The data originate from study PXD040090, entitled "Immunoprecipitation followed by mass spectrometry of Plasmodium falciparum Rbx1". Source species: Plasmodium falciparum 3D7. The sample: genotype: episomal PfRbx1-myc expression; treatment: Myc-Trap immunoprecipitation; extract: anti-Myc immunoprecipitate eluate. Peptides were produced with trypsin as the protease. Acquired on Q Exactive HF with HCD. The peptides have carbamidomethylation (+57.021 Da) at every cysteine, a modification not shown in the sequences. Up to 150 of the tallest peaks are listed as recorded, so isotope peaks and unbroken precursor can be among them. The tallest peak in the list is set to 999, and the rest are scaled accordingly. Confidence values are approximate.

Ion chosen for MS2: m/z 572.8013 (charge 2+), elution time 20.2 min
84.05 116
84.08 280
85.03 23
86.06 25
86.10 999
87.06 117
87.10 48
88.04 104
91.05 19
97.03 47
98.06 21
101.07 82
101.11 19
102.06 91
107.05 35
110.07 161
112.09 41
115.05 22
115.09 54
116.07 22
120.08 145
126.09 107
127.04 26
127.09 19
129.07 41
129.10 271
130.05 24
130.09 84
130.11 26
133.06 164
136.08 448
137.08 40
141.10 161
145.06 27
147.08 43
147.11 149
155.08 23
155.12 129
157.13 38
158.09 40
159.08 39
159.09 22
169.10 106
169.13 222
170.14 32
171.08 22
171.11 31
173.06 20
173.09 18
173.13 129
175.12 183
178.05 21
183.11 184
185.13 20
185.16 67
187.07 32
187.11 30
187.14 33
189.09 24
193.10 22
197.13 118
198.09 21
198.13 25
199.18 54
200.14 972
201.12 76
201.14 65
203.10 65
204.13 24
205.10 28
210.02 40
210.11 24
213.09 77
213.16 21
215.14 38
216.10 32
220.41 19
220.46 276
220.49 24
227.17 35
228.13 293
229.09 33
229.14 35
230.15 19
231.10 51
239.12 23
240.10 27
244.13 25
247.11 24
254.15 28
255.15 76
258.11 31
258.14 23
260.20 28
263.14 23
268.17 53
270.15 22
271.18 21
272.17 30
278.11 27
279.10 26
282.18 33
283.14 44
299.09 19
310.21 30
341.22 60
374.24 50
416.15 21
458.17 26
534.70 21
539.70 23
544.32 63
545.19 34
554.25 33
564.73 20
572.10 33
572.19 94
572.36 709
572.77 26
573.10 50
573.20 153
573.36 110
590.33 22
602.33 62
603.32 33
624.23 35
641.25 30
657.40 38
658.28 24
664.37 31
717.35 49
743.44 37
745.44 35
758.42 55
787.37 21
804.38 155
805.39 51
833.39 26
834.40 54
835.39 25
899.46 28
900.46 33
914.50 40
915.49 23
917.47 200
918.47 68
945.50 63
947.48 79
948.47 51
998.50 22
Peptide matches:
1. NILSDNNNLK | high, 99%
Theoretical neutral mass: 1143.5884 Da | Explained intensity: 36% | Bonds covered: 7 of 9 | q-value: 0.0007 | Source protein: GYF domain-containing protein (PF3D7_0604500, C6KSP3) | Protein positions: 1936-1945 | Observed mass: 1143.588 Da
Marked peaks:
86.10  Imm-L/I
200.14  a2
228.13  b2
84.08  Imm-K-17
129.10  y1-18
917.47  y8
804.38  y7
147.11  y1
87.06  a1
88.04  Imm-D
130.09  y1-17
201.14  a2 isotope
602.33  y5
341.22  b3
805.39  y7 isotope
374.24  y3
717.35  y6
87.10  Imm-L/I isotope
229.14  b2 isotope
900.46  y8-17
899.46  y8-18
260.20  y2
130.11  y1-18 isotope
998.50  b9
787.37  y7-17
101.11  Imm-K